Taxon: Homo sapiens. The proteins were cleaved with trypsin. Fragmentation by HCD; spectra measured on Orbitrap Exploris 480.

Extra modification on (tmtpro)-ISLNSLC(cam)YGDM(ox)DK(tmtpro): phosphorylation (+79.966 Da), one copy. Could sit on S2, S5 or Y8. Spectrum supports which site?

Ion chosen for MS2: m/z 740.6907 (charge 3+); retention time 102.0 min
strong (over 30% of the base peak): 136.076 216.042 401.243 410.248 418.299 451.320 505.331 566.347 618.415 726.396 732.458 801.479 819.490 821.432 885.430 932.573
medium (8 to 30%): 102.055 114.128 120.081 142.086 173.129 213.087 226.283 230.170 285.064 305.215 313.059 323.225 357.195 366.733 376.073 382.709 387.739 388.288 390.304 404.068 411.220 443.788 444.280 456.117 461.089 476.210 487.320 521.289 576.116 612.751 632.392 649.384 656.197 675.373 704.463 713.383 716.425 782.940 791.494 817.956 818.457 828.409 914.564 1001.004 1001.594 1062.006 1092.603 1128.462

Compatible with b5 at 819.490, b6 at 932.573 and b7 at 1092.603: Y8. Not compatible: S5. Take b3 at 618.415, b4 at 732.458 and b5 at 819.490: this evidence fits Y8 and not S2. The site of modification is Y8; the peptide is (tmtpro)-ISLNSLC(cam)Y(ph)GDM(ox)DK(tmtpro).

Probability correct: 99%
Marked peaks: immonium Y 136.076 | immonium Y(ph) 216.042 | cleaved tag 305.215 | y3(2+) 357.195 | internal-C(cam)Y(ph)-28 376.073 | a1 390.304 | internal-C(cam)Y(ph) 404.068 | b1 418.299 | y1 451.320 | internal-C(cam)Y(ph)G 461.089 | b2-18 487.320 | b2 505.331 | y2 566.347 | internal-C(cam)Y(ph)GD 576.116 | b3 618.415 | y3-64 649.384 | a4 704.463 | y3 713.383 | b4 732.458 | a5 791.494 | b5-18 801.479 | b5 819.490 | y5-64 821.432 | y4 828.409 | y5 885.430 | b6-18 914.564 | b6 932.573 | b7 1092.603 | y6 1128.462